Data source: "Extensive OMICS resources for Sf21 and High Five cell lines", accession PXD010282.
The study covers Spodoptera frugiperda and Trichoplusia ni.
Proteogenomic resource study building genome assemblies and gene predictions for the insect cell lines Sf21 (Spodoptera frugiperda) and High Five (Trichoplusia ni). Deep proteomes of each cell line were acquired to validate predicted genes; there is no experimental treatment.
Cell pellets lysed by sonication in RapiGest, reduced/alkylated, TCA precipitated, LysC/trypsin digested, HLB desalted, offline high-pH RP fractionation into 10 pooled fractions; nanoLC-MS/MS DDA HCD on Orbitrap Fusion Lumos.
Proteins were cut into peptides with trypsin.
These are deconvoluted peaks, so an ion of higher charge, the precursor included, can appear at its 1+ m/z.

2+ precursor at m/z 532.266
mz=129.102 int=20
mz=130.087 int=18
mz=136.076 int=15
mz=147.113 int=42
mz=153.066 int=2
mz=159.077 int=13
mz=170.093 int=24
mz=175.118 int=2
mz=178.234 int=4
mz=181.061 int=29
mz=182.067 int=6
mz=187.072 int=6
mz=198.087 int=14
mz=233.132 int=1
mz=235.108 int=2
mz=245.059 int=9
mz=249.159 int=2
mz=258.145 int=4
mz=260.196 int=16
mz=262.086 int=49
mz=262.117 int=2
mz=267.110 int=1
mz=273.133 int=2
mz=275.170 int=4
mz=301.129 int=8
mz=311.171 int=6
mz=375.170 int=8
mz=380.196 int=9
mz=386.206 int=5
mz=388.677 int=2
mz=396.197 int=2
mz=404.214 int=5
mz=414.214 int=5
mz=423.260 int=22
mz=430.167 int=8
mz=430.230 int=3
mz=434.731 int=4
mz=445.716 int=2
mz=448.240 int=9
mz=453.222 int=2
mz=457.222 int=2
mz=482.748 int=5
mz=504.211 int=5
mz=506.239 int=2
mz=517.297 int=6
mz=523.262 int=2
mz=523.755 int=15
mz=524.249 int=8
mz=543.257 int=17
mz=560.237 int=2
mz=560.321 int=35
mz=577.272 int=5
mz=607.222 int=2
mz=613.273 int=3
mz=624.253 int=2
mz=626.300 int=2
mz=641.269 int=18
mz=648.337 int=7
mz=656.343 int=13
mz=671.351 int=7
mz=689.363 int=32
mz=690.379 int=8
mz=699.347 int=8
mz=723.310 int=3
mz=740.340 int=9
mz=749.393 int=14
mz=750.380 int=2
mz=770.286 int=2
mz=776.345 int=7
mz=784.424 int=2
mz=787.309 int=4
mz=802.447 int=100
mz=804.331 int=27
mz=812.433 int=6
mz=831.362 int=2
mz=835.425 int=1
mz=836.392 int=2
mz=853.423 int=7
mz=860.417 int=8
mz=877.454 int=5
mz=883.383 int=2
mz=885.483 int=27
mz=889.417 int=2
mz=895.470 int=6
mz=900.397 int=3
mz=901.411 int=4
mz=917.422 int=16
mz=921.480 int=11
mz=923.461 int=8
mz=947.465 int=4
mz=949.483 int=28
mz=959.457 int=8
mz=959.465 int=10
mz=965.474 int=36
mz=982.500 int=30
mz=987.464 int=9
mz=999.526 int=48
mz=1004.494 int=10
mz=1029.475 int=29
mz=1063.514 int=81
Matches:
1) NM(ox)LEHYIK | 99%
Modified residues: oxidation on M2; Calculated monoisotopic mass: 1062.5168 Da; Matched intensity: 52%; Bonds covered: 7 of 7; Observed mass: 1062.517 Da; Order taken from the database: none
Fragment annotation:
802.45: y6
262.09: b2
147.11: y1
560.32: y4
689.36: y5
949.48: y7
885.48: y7-CH4SO
804.33: b6
423.26: y3
129.10: y1-H2O
130.09: y1-NH3
641.27: b5
543.26: internal-LEHY
260.20: y2
917.42: b7
136.08: imm Y
523.76: precursor-NH3^2
198.09: b2-CH4SO
380.20: internal-LEH
740.34: b6-CH4SO
245.06: b2-NH3
301.13: internal-HY
375.17: b3
853.42: b7-CH4SO
776.35: a6
671.35: y5-H2O
311.17: b3-CH4SO
577.27: b5-CH4SO
414.21: internal-HYI
504.21: b4
787.31: b6-NH3
613.27: a5
900.40: b7-NH3
523.26: precursor-H2O^2
273.13: internal-HY-CO
267.11: internal-EH